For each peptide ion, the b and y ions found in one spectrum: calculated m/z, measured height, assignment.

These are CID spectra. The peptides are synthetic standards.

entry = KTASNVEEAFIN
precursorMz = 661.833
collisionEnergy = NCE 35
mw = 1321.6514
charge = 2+
m/z	rel. int.	Annotation
246.145	13	y2
388.219	2	b4
393.213	8	y3
464.250	5	y4
465.730	8	b9++
502.262	2	b5
539.264	56	b10++
593.293	6	y5
595.806	100	b11++
601.330	18	b6
722.336	10	y6
730.373	10	b7
821.404	2	y7
859.416	12	b8
930.453	37	b9
935.447	1	y8
1022.479	1	y9
1077.521	85	b10
1190.605	27	b11

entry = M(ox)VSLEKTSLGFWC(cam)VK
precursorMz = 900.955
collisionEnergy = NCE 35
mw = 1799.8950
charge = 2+
m/z	rel. int.	Annotation
406.212	20	y3
576.270	20	b5
592.291	33	y4
605.313	7	b11++
613.324	13	y10++
698.352	13	b12++
704.365	33	b6
734.387	13	y12++
739.360	20	y5
778.368	67	b13++
796.381	67	y6
805.412	27	b7
827.902	20	b14++
892.444	100	b8
909.465	20	y7
996.497	53	y8
1005.529	13	b9
1062.550	13	b10
1097.545	73	y9
1209.618	20	b11
1225.640	47	y10
1354.682	27	y11
1395.698	13	b12
1467.766	7	y12
1554.798	13	y13
1555.728	13	b13
1654.797	7	b14

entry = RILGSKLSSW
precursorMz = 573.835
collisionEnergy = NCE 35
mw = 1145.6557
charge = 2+
m/z	rel. int.	Annotation
205.097	34	y1
270.192	11	b2
292.129	44	y2
328.216	1	b6++
354.190	16	y6++
379.161	13	y3
383.277	27	b3
384.758	17	b7++
428.274	23	b8++
440.298	30	b4
471.790	35	b9++
492.245	7	y4
527.330	34	b5
620.340	7	y5
655.425	61	b6
707.372	6	y6
764.394	9	y7
768.509	100	b7
855.541	39	b8
877.478	6	y8
942.573	7	b9
990.562	7	y9

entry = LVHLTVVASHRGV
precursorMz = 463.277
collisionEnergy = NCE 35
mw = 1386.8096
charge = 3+
m/z	rel. int.	Annotation
166.108	2	y3++
213.160	9	b2
234.638	7	y4++
278.154	9	y5++
313.672	18	y6++
331.209	4	y3
332.213	4	b6++
350.219	16	b3
363.206	16	y7++
381.747	2	b7++
412.741	4	y8++
468.268	9	y4
519.806	49	y10++
555.300	29	y5
564.350	2	b5
588.336	100	y11++
626.337	40	y6
635.873	4	b12++
637.870	7	y12++
663.419	13	b6
725.405	7	y7
762.487	7	b7
833.524	2	b8
925.521	4	y9

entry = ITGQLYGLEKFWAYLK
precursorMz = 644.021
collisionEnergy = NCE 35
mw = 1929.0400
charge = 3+
m/z	rel. int.	Annotation
215.139	3	b2
494.297	1	y4
513.303	2	b5
625.843	5	b11++
627.848	4	y10++
680.377	1	y5
709.379	7	y11++
765.921	6	y12++
827.445	1	y6
829.951	2	y13++
858.461	100	y14++
908.985	42	y15++

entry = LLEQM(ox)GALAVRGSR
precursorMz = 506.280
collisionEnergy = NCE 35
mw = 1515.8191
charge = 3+
m/z	rel. int.	Annotation
227.175	7	b2
323.193	3	y6++
356.218	2	b3
379.735	5	y7++
415.254	1	y8++
443.764	10	y9++
484.277	3	b4
517.282	10	y10++
581.311	14	y11++
628.345	2	b12++
645.833	100	y12++
702.375	9	y13++